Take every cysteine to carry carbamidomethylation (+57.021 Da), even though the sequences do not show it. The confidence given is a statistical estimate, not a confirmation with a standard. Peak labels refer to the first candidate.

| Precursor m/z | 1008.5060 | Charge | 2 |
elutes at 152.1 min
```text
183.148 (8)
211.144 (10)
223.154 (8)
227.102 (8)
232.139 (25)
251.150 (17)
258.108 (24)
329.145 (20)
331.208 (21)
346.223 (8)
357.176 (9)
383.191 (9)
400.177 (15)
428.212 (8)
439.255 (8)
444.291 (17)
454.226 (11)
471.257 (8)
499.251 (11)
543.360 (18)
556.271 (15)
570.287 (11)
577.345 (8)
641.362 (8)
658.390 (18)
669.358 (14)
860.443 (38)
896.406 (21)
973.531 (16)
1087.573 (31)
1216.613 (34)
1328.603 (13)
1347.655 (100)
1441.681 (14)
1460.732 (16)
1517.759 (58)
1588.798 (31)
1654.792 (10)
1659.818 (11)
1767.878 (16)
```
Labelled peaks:
ion	m/z
y2+ +GR	232.14
y3+ +V	331.21
y4+ +I	444.29
y5+ +V	543.36
y6+ +D	658.39
y8+ +SD	860.44
y9+ +I	973.53
y10+ +N	1087.57
y11+ +E	1216.61
y12+ +M	1347.66
y13+ +I	1460.73
y14+ +G	1517.76
y15+ +A	1588.80
y16+ +A	1659.82
b4+	357.18
b5+ +A	428.21
b6+ +A	499.25
b7+ +G	556.27
b8+ +I	669.36
y6-NH3+	641.36
a6+	471.26
internal AGE	258.11
internal AGEA	329.15
Peptide call: VAGEAAGIMENISDDVIVGR
Confidence: 99%
Bond coverage: 14 of 19; Source protein: Lysine-specific histone demethylase 1A (KDM1A, O60341); Location: 707-726; Measured neutral mass: 2014.997 Da

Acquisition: The analysed material came from Homo sapiens. Fragmentation was carried out by HCD.